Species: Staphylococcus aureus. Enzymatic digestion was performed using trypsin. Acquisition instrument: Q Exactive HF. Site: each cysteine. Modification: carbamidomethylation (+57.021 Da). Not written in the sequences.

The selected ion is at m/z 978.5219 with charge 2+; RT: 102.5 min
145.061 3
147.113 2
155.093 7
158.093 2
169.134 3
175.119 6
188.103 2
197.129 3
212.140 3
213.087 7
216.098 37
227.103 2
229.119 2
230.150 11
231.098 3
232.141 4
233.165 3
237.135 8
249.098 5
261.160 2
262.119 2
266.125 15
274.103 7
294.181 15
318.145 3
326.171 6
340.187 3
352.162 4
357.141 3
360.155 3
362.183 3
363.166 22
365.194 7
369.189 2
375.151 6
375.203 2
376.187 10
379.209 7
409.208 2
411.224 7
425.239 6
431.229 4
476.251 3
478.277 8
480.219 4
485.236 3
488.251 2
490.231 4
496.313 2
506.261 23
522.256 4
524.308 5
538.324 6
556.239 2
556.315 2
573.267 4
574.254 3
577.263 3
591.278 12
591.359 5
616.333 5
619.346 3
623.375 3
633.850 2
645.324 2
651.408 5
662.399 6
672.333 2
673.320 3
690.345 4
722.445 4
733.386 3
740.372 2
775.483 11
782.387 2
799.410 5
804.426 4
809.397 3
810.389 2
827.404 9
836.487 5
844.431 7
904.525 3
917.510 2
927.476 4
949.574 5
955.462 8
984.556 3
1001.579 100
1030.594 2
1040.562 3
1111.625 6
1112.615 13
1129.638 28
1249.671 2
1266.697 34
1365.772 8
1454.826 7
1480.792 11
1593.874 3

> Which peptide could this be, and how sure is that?
1. TNFLDVHQPELAIVFGR (99%)

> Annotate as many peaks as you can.
1001.579 -> y9 | 216.098 -> b2 | 1266.697 -> y11 | 1129.638 -> y10 | 363.166 -> b3 | 266.125 -> int HQ | 1112.615 -> y10-17 | 591.278 -> b5 | 1480.792 -> y13 | 775.483 -> y7 | 376.187 -> int FLD | 827.404 -> b7 | 955.462 -> b8 | 478.277 -> y4 | 237.135 -> int VH | 1365.772 -> y12 | 411.224 -> int PELA | 379.209 -> y3 | 365.194 -> int VHQ | 662.399 -> y6 | 1111.625 -> y10-18 | 175.119 -> y1 | 524.308 -> int PELAI | 799.410 -> a7 | 591.359 -> y5 | 690.345 -> b6 | 573.267 -> b5-18 | 232.141 -> y2 | 352.162 -> int DVH | 480.219 -> int DVHQ | 490.231 -> int NFLD | 904.525 -> y8 | 673.320 -> b6-17 | 623.375 -> int PELAIV | 574.254 -> b5-17 | 340.187 -> int PEL | 476.251 -> b4 | 984.556 -> y9-17 | 362.183 -> y3-17 | 809.397 -> b7-18 | 1593.874 -> y14 | 233.165 -> int FL-28 | 261.160 -> int FL | 227.103 -> int PE | 262.119 -> int NF | 1249.671 -> y11-17 | 158.093 -> y1-17 | 188.103 -> a2 | 375.203 -> int NFL | 229.119 -> int LD | 672.333 -> b6-18 | 633.850 -> y11^2 | 556.315 -> y10-18^2

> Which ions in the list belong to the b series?
b2, b3, b4, b5, b6, b7 and b8.

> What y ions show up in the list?
y1, y2, y3, y4, y5, y6, y7, y8, y9, y10, y11, y12, y13 and y14.

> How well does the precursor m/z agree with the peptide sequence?
By calculation the m/z is 978.5205, which means an error of +1.4 ppm.